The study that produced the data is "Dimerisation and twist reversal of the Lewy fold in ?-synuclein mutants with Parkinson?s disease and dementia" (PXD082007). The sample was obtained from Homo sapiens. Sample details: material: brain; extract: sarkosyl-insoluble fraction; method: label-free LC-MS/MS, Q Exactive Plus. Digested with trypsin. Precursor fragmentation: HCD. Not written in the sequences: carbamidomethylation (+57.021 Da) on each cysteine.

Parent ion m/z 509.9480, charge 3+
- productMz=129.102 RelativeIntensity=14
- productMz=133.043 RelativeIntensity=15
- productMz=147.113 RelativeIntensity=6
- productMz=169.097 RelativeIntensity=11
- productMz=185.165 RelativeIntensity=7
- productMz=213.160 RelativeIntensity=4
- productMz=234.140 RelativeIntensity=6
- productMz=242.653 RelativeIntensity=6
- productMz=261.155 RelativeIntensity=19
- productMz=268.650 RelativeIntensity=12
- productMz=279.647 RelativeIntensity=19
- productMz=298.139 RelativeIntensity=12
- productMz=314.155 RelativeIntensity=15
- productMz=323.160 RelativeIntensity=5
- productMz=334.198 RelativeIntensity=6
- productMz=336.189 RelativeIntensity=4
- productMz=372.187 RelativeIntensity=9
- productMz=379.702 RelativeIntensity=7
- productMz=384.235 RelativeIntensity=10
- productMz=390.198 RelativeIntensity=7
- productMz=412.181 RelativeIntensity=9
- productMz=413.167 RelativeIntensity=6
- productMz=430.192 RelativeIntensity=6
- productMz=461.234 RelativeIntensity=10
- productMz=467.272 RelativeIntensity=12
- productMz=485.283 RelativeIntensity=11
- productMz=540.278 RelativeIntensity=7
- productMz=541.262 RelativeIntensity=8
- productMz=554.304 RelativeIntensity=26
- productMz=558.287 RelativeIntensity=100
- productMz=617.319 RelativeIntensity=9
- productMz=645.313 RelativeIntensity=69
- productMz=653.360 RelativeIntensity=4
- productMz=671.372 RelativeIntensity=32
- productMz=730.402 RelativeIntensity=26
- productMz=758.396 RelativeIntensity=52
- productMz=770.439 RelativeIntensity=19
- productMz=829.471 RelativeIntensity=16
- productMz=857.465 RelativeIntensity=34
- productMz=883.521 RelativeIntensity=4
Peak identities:
ion	m/z
y1	147.113
y2	261.155
y3	390.198
y4	461.234
y5	558.287
y5++	279.647
y6	671.372
y6++	336.189
y7	770.439
y8	883.521
b4	384.235
b5	485.283
b6	645.313
b6++	323.160
b7	758.396
b7++	379.702
b8	857.465
y1-H2O	129.102
y3-H2O	372.187
y5-H2O	540.278
y5-NH3	541.262
y6-H2O	653.360
b5-H2O	467.272
b5-H2O++	234.140
b6-H2O++	314.155
a6	617.319
a7	730.402
a8	829.471
int PA	169.097
int IV-CO	185.165
int IV	213.160
int PAE	298.139
int PAEN	412.181
Imm-C(cam)	133.043
Interpretation: RAGVTCIVLPAENK
Confidence in the match: 99%
Modifications: only the fixed ones
Molecular formula: C65H114N20O20S
Precursor mass error: -1.1 ppm
Intensity explained: 90%
Cleavages seen: 10 of 13
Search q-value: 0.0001